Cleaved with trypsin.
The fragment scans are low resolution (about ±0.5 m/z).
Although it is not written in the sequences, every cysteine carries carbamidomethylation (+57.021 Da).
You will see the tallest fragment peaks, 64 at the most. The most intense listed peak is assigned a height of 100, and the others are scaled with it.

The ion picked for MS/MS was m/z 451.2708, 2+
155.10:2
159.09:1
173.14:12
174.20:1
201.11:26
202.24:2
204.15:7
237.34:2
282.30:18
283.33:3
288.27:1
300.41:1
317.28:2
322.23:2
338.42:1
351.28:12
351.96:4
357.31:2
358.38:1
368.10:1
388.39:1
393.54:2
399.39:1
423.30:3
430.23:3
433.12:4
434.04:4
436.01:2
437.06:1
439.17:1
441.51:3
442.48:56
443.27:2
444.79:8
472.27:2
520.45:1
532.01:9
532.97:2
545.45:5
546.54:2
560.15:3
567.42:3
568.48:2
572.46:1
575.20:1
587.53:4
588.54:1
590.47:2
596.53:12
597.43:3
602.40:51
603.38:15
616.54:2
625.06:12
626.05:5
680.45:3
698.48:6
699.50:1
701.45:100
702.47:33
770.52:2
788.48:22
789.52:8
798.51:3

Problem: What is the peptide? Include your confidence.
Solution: LSVGDLIGK
Match confidence: 99%
Lower-ranked matches: n/a

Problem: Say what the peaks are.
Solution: a2 at 173.14; b2 at 201.11; y2 at 204.15; b3-H2O at 282.30; y7^2 at 351.28; b4 at 357.31; y4 at 430.23; parent-H2O^2 at 442.48; b5 at 472.27; y5 at 545.45; y5+i at 546.54; b6-H2O at 567.42; y6 at 602.40; y6+i at 603.38; b7-H2O at 680.45; b7 at 698.48; b7+i at 699.50; y7 at 701.45; y7+i at 702.47; y8 at 788.48; y8+i at 789.52